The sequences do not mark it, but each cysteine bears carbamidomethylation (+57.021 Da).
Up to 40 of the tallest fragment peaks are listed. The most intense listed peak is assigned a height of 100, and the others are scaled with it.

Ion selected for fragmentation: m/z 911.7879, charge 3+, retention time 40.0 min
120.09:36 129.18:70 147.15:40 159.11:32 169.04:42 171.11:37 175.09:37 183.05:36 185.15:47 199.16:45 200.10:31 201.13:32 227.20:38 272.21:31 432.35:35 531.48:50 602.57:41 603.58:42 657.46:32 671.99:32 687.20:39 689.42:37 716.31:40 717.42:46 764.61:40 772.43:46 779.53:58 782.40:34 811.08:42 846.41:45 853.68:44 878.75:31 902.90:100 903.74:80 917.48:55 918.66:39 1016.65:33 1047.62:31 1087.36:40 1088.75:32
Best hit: KNESVTILTATSGDTGAAVANAFYGM[Oxidation]K
Confidence: good
PTMs: oxidation on M26 | Elemental formula: C117H189N31O42S | Theoretical neutral mass: 2732.3327 Da | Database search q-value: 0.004 | Precursor neutral mass: 2732.342 Da | Stretches of unproven order: K1-V5, T6-I7, L8-G13, D14-A18, N21-M26
Matched peaks:
y_1 +K 147.15
y_7 846.41
y_8 +A 917.48
y_9 +V 1016.65
y_14 2+ 716.31
y_22 2+ 1088.75
b_7 772.43
F immonium 120.09
y_8 M+1 918.66

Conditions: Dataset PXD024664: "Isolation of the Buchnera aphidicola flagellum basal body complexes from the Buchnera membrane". Biological source: Buchnera aphidicola str. APS (Acyrthosiphon pisum). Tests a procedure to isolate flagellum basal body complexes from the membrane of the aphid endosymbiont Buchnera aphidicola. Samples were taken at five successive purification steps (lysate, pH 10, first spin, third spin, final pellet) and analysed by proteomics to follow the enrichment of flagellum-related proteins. Conditions of this sample: strain: APS (symbiont of Acyrthosiphon pisum); material: Buchnera cells isolated from pea aphids; host: Acyrthosiphon pisum line LSR1, 4th instar. Protein cleavage by trypsin. Run on Orbitrap Fusion. Expect fragment mass errors of up to 0.5 m/z.